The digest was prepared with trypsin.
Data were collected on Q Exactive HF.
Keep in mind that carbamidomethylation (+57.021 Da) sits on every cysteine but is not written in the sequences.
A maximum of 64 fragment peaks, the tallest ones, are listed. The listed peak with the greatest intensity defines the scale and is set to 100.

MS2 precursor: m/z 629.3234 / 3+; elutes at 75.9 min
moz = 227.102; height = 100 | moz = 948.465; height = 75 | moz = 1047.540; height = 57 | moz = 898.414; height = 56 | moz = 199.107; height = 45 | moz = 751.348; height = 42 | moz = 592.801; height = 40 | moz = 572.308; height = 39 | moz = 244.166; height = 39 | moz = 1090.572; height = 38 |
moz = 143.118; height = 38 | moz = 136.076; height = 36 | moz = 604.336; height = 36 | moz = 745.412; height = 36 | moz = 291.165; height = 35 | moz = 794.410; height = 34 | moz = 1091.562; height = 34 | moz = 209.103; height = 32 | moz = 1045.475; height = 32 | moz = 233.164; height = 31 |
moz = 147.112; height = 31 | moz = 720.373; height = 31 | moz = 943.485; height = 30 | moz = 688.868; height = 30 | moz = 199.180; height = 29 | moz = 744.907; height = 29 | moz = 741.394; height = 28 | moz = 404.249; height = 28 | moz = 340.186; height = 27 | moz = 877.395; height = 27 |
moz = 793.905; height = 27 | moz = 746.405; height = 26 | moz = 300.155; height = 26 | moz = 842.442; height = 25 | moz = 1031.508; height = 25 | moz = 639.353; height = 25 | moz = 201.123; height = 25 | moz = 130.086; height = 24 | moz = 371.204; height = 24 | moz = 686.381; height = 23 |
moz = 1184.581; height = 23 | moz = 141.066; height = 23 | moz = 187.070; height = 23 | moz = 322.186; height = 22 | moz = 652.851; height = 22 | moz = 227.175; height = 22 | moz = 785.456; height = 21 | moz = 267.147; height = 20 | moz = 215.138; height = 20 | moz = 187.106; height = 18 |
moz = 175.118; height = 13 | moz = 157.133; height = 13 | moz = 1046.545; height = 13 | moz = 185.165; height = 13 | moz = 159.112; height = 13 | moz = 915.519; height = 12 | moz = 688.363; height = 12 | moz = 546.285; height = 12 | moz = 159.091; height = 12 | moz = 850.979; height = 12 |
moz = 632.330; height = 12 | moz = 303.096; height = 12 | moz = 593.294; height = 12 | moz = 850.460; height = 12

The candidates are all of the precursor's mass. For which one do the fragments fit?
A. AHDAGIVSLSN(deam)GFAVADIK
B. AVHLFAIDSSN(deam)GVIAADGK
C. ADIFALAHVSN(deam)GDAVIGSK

It's C: ADIFALAHVSN(deam)GDAVIGSK.

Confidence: highly likely, 95%
Peak assignments: y_1-NH3 130.086 | y_1 147.112 | b_2 187.070 | y_3 291.165 | b_3 300.155 | internal LAH 322.186 | y_4 404.249 | y_12 2+ 592.801 | y_15 2+ 720.373 | y_8 746.405 | y_16 2+ 793.905 | y_16 2+ isotope 794.410 | y_17 2+ 850.460 | precursor 2+ 943.485 | y_10 948.465 | y_11 1047.540 | y_12 1184.581